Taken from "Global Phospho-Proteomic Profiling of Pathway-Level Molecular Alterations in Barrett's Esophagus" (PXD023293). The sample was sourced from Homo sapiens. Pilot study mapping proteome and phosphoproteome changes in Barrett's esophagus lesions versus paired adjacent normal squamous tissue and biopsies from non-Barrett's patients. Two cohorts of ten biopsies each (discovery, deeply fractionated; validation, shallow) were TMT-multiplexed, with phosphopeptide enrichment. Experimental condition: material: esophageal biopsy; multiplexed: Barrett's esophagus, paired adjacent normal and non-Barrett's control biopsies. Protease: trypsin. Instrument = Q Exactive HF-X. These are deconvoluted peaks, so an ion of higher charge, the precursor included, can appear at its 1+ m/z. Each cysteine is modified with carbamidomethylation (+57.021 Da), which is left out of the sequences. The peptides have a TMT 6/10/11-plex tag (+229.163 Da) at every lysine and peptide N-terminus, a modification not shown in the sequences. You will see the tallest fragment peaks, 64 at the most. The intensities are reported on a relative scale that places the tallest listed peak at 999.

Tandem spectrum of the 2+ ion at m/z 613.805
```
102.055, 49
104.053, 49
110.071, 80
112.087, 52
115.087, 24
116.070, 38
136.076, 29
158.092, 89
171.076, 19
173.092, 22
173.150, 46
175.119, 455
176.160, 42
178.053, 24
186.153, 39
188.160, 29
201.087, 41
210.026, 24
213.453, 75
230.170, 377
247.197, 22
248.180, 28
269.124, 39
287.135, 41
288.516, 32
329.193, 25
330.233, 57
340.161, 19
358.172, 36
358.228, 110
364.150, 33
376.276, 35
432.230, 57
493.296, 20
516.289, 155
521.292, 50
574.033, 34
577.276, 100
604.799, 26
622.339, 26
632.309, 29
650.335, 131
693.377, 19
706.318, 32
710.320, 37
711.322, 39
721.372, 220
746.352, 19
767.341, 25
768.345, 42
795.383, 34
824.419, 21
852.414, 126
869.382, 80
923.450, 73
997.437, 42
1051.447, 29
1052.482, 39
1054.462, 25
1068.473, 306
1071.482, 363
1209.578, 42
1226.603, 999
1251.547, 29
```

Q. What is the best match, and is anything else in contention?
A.
- QYEAMAER (0.99)

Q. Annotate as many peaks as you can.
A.
mz,ion
102.055,imm(E)
104.053,imm(M)
112.087,imm(R-NH3)
136.076,imm(Y)
158.092,y1-NH3
175.119,y1
230.170,tag ion
287.135,y2-NH3
330.233,a1
358.172,y3-NH3
358.228,b1
364.150,internal YEA
493.296,a2
521.292,b2
577.276,y5
604.799,p-H2O++
622.339,a3
650.335,b3
693.377,a4
706.318,y6
721.372,b4
824.419,a5
852.414,b5
869.382,y7
923.450,b6
1052.482,b7
1226.603,p

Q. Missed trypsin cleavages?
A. No missed sites.